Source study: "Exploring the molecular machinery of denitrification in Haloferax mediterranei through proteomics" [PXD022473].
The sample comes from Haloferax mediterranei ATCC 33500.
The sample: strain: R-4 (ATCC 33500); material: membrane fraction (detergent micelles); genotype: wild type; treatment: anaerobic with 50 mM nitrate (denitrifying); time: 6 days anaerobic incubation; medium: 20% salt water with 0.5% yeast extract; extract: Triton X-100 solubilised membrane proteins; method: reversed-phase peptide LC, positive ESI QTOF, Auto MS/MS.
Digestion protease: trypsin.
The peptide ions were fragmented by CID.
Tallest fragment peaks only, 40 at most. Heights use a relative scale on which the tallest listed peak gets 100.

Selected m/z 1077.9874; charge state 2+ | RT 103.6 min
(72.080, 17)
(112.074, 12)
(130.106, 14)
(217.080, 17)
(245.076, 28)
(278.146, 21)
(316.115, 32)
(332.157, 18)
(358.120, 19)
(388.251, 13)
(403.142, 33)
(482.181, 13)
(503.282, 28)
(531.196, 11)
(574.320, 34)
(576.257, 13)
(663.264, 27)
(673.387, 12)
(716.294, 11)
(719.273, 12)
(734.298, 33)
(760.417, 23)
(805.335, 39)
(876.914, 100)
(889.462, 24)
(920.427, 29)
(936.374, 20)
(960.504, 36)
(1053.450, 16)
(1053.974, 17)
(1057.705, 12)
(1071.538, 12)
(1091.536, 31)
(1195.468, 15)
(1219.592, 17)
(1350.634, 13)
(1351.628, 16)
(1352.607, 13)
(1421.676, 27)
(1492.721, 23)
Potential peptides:
1. DEASPYAAMQMAESVADQIK - 99%
Modified residues: none
Formula: C90H143N23O34S2
Precursor mass error: -0.3 ppm
Matched intensity: 81%
Bond coverage: 15 of 19
Taxon: Haloferax mediterranei
Precursor neutral mass: 2153.960 Da
Order not shown by the fragments: D1-E2, P5-Y6, Q18-K20
Annotation: y16^2+ at 876.914 | b8 at 805.335 | y9 at 960.504 | y5 at 574.320 | b7 at 734.298 | b4 at 403.142 | b3 at 316.115 | y10 at 1091.536 | y17^2+ at 920.427 | y4 at 503.282 | b2 at 245.076 | b6 at 663.264 | y13 at 1421.676 | y8 at 889.462 | y7 at 760.417 | y14 at 1492.721 | b9 at 936.374 | internal PYA at 332.157 | y11 at 1219.592 | a2 at 217.080 | V immonium at 72.080 | y12 isotope at 1351.628 | b11 at 1195.468 | y3 at 388.251 | y12 at 1350.634 | b5-H2O at 482.181 | y6 at 673.387 | b7-H2O at 716.294